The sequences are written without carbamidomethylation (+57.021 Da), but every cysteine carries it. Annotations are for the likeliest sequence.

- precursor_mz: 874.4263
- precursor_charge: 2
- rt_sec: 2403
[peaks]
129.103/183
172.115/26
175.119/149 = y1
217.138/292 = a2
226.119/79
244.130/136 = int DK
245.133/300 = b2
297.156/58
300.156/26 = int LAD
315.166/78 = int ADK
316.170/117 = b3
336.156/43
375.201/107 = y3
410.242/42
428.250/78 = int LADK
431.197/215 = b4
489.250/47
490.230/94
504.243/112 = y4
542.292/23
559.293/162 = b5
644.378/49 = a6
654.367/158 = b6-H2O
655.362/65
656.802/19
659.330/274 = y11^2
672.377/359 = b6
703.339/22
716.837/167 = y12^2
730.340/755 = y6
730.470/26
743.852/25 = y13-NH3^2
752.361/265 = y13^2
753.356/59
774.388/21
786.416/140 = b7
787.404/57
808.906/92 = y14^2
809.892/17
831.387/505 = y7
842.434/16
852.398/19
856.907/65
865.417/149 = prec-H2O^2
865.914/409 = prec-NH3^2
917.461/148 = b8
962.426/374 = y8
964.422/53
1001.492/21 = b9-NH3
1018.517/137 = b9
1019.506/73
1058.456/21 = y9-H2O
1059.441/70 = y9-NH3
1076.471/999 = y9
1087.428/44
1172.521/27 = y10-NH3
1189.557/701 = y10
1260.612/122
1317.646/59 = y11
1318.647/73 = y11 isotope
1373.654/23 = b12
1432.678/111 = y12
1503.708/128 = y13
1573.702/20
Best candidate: MLADKLNMTPEEAER
ID confidence: confident, 99%
Modified residues: none
Theoretical neutral mass: 1746.8281 Da
From protein: Eukaryotic translation initiation factor 3 subunit E (EIF3E, P60228)
Position in protein: 355-369
Protein's organism: Homo sapiens
Measured neutral mass: 1746.838 Da

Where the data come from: The origin of the sample is Homo sapiens. Fragmentation was done with HCD.